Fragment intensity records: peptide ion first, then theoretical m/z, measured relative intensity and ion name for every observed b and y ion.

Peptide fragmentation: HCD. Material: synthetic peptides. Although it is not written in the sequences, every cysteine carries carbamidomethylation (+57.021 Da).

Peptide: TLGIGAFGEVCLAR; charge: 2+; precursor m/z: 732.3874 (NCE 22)
1079.530;1.000 [y10]
625.322;0.752 [y12++]
804.403;0.641 [y7]
951.472;0.548 [y8]
272.160;0.305 [b3]
385.245;0.295 [b4]
1249.636;0.219 [y12]
1022.509;0.194 [y9]
215.139;0.167 [b2]
596.811;0.147 [y11++]
660.372;0.145 [b7]
513.303;0.136 [b6]
519.271;0.135 [y4]
618.339;0.107 [y5]
747.382;0.094 [y6]
442.266;0.068 [b5]
246.156;0.063 [y2]
945.504;0.057 [b10]
681.864;0.053 [y13++]
1192.614;0.052 [y11]
175.119;0.051 [y1]
540.269;0.044 [y10++]
846.436;0.043 [b9]
359.240;0.037 [y3]
717.393;0.029 [b8]
1218.619;0.026 [b12]
476.239;0.024 [y8++]
1289.656;0.021 [b13]
1105.535;0.019 [b11]
511.758;0.006 [y9++]

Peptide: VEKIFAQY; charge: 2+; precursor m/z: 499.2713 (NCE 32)
182.081;1.000 [y1]
229.118;0.299 [b2]
769.424;0.143 [y6]
470.297;0.138 [b4]
688.403;0.109 [b6]
617.366;0.108 [b5]
310.140;0.106 [y2]
357.213;0.087 [b3]
898.467;0.082 [y7]
344.705;0.052 [b6++]
816.461;0.042 [b7]
381.177;0.026 [y3]
528.245;0.024 [y4]
408.734;0.016 [b7++]
641.329;0.010 [y5]
385.216;0.001 [y6++]

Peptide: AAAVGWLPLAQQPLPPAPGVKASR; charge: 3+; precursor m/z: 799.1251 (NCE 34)
979.568;1.000 [y10]
1189.705;0.621 [y12]
214.119;0.460 [b3]
490.288;0.447 [y10++]
143.081;0.269 [b2]
714.426;0.244 [y7]
882.516;0.199 [y9]
864.002;0.188 [y17++]
556.288;0.091 [b6]
357.716;0.090 [y7++]
669.372;0.086 [b7]
313.187;0.075 [b4]
1317.764;0.068 [y13]
441.761;0.067 [y9++]
370.208;0.059 [b5]
920.544;0.056 [y18++]
1092.652;0.055 [y11]
1445.822;0.044 [y14]
785.463;0.042 [y8]
1042.094;0.040 [y20++]
461.283;0.038 [y4]
333.188;0.035 [y3]
1726.996;0.032 [y17]
766.425;0.031 [b8]
1516.859;0.031 [y15]
175.119;0.031 [y1]
758.933;0.020 [y15++]
617.373;0.018 [y6]
1013.583;0.018 [y19++]
1206.663;0.018 [b12]
262.151;0.018 [y2]
595.356;0.014 [y12++]
1091.628;0.013 [y21++]
723.415;0.011 [y14++]
879.509;0.009 [b9]
560.352;0.009 [y5]
950.546;0.009 [b10]
659.385;0.008 [y13++]
1629.943;0.007 [y16]
1078.604;0.007 [b11]
309.190;0.006 [y6++]

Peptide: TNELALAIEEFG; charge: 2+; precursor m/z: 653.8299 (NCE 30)
223.108;1.000 [y2]
713.383;0.521 [b7]
529.262;0.316 [b5]
642.346;0.240 [b6]
345.140;0.205 [b3]
458.225;0.188 [b4]
826.467;0.184 [b8]
216.098;0.176 [b2]
481.193;0.109 [y4]
955.509;0.095 [b9]
352.150;0.094 [y3]
1084.552;0.071 [b10]

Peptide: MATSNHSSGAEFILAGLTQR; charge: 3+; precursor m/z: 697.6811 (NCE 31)
574.327;1.000 [y10++]
574.331;1.000 [y5]
645.368;0.905 [y6]
758.452;0.734 [y7]
1073.432;0.396 [b11]
1220.500;0.389 [b12]
610.754;0.228 [b12++]
537.219;0.214 [b11++]
871.536;0.142 [y8]
404.225;0.133 [y3]
517.309;0.120 [y4]
944.389;0.104 [b10]
1333.584;0.100 [b13]
175.119;0.079 [y1]
667.296;0.076 [b13++]
303.178;0.042 [y2]
203.085;0.041 [b2]
729.298;0.031 [b7]
642.266;0.028 [b6]
816.331;0.026 [b8]
873.352;0.025 [b9]
472.698;0.024 [b10++]
379.730;0.018 [y7++]
304.133;0.017 [b3]
944.979;0.016 [y18++]
365.153;0.006 [b7++]

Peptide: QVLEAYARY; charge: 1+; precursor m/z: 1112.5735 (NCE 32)
643.320;1.000 [y5]
931.500;0.668 [b8]
541.298;0.356 [b5]
228.134;0.320 [b2]
470.261;0.212 [b4]
341.218;0.171 [b3]
409.219;0.142 [y3]
704.361;0.091 [b6]
338.182;0.083 [y2]
772.362;0.082 [y6]
572.283;0.078 [y4]
775.398;0.064 [b7]